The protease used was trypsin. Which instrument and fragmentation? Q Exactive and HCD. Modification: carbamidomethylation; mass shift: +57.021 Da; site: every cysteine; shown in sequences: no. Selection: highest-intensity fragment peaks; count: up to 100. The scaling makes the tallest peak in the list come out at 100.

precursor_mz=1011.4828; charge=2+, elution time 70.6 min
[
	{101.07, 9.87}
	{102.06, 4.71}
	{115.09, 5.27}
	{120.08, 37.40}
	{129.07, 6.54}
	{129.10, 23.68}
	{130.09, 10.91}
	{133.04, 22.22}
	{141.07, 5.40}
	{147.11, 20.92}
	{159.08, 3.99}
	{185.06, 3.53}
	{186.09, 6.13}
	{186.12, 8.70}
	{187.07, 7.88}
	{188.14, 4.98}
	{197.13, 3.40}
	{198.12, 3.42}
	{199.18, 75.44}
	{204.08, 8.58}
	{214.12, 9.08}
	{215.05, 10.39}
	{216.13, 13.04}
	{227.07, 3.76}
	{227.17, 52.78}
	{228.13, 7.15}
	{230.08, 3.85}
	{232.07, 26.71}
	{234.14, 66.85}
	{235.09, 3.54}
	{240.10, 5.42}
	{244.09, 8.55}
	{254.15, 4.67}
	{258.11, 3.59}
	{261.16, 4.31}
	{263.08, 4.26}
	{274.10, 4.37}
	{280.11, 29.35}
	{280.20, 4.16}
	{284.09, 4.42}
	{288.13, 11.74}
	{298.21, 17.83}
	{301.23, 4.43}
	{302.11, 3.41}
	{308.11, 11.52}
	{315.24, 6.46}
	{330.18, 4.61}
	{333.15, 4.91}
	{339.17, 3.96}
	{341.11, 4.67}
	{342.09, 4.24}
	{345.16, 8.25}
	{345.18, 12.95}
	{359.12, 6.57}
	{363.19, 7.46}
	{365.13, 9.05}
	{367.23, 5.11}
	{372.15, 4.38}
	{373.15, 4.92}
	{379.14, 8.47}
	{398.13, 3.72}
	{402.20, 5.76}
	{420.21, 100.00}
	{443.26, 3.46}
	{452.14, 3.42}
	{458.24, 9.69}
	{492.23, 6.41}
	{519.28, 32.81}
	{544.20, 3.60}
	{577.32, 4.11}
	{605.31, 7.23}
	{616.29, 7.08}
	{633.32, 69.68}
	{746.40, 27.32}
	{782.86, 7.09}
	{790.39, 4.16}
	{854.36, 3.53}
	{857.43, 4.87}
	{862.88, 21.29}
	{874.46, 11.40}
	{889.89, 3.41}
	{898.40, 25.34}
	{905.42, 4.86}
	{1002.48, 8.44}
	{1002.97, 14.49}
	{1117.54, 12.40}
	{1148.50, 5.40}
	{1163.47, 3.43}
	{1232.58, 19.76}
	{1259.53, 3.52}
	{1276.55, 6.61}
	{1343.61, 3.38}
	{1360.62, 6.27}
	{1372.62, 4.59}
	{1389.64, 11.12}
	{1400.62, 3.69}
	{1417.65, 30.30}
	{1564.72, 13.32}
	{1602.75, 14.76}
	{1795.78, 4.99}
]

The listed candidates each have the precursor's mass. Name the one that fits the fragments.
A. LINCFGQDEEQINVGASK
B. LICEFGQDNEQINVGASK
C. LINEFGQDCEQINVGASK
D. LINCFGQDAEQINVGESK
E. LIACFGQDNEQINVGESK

It's E: LIACFGQDNEQINVGESK. Matched b and y fragment ions: 5 for A, 5 for B, 5 for C, 15 for D and 27 for E.

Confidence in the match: firm, 99%
Marked peaks:
ion	m/z
immonium Q	101.07
immonium E	102.06
immonium F	120.08
y(1)-H2O	129.10
y(1)-NH3	130.09
immonium C(cam)	133.04
y(1)	147.11
int GE-CO	159.08
int GQ	186.09
int NV-CO	186.12
int GE	187.07
a(2)	199.18
int AC-CO	204.08
int NV	214.12
y(2)-H2O	216.13
b(2)	227.17
int IN	228.13
int DN	230.08
int AC	232.07
y(2)	234.14
int EQ-H2O	240.10
int QD	244.09
int EQ	258.11
int GES	274.10
int CF-CO	280.11
b(3)-H2O	280.20
b(3)	298.21
int CF	308.11
int FGQ	333.15
int DNE-H2O	341.11
int IAC	345.16
y(3)-H2O	345.18
int DNE	359.12
y(3)	363.19
int CFG	365.13
int NEQ	372.15
int ACF	379.14
y(4)-H2O	402.20
y(4)	420.21
b(4)	458.24
int IACF	492.23
y(5)	519.28
a(5)	577.32
b(5)	605.31
y(6)-NH3	616.29
y(6)	633.32
y(7)	746.40
y(14)(2+)	782.86
b(7)	790.39
y(15)-NH3(2+)	854.36
y(8)-NH3	857.43
y(15)(2+)	862.88
y(8)	874.46
y(16)-NH3(2+)	889.89
y(16)(2+)	898.40
b(8)	905.42
parent-H2O(2+)	1002.48
parent-NH3(2+)	1002.97
y(10)	1117.54
b(10)	1148.50
y(11)	1232.58
b(11)-NH3	1259.53
b(11)	1276.55
y(12)-NH3	1343.61
y(12)	1360.62
b(12)-NH3	1372.62
b(12)	1389.64
y(13)-NH3	1400.62
y(13)	1417.65
y(14)	1564.72
b(14)	1602.75
y(16)	1795.78